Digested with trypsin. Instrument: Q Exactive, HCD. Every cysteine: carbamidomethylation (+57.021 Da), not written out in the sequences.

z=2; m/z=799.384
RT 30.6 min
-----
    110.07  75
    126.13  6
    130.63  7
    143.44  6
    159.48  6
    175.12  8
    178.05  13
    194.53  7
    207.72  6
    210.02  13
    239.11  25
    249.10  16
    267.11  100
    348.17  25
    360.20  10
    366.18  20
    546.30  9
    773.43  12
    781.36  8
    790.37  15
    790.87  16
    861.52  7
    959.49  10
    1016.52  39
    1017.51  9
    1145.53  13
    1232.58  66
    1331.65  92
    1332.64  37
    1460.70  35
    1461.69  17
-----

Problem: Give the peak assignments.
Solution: 175.12: y1 +R, 360.20: y3 +GQ, 546.30: y5 +SV, 773.43: y7 +NL, 959.49: y9 +GE, 1016.52: y10 +G, 1232.58: y12 +SE, 1331.65: y13 +V, 1460.70: y14 +E, 267.11: b2 +HE, 366.18: b3 +V, 249.10: b2-H2O, 348.17: b3-H2O, 239.11: a2, 790.37: precursor-H2O 2+, 790.87: precursor-NH3 2+, 110.07: H immonium

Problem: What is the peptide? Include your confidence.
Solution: HEVSEGGENLSVGQR
Conf.: 99%